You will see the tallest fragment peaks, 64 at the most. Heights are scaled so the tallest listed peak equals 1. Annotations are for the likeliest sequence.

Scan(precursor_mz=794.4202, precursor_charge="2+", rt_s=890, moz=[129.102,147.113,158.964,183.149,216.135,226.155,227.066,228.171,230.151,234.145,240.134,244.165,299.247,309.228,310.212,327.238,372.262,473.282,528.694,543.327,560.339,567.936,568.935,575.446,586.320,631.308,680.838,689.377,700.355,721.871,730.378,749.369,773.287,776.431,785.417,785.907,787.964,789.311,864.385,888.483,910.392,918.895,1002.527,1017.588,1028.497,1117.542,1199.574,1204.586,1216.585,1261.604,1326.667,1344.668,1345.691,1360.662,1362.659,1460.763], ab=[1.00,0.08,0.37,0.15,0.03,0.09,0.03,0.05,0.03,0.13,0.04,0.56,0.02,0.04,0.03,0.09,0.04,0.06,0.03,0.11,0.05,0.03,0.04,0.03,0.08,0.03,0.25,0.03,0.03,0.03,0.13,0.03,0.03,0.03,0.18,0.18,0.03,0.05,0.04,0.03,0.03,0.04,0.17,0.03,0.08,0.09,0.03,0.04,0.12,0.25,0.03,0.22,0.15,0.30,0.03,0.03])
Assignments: [(147.113, "y1 +K"), (244.165, "y2 +P"), (372.262, "y3 +K"), (560.339, "y5 +ST"), (689.377, "y6 +E"), (888.483, "y8 +AQ"), (1002.527, "y9 +N"), (1117.542, "y10 +D"), (1204.586, "y11 +S"), (1261.604, "y12 +G"), (631.308, "y12++"), (1360.662, "y13 +V"), (680.838, "y13++"), (730.378, "y14++ +V"), (228.171, "b2 +KV"), (327.238, "b3 +V"), (586.320, "b6 +GSD"), (700.355, "b7 +N"), (1028.497, "b10 +AQE"), (1216.585, "b12 +ST"), (1344.668, "b13 +K"), (129.102, "y1-H2O"), (226.155, "y2-H2O"), (721.871, "y14-NH3++"), (309.228, "b3-H2O"), (310.212, "b3-NH3"), (1199.574, "b12-NH3"), (1326.667, "b13-H2O"), (299.247, "a3"), (785.417, "p-H2O++"), (785.907, "p-NH3++"), (230.151, "internal-TK")]
Likeliest peptide: KVVGSDNAQESTKPK 0.99
Theoretical neutral mass: 1586.8264 Da; Cleavages seen: 12 of 14; Precursor neutral mass: 1586.826 Da; Order taken from the database: A8-Q9, S11-T12

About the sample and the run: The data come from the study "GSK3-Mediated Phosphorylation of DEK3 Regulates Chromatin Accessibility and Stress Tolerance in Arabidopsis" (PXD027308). Biological source: Arabidopsis thaliana. Experimental condition: material: seedling nuclei; time: 10 days old; genotype: DEK3-GFP wild type; treatment: GFP immunoprecipitation; extract: anti-GFP pull-down of cross-linked nuclear extract. Digestion of the proteins employed trypsin. Instrument: Q Exactive; fragmentation: HCD.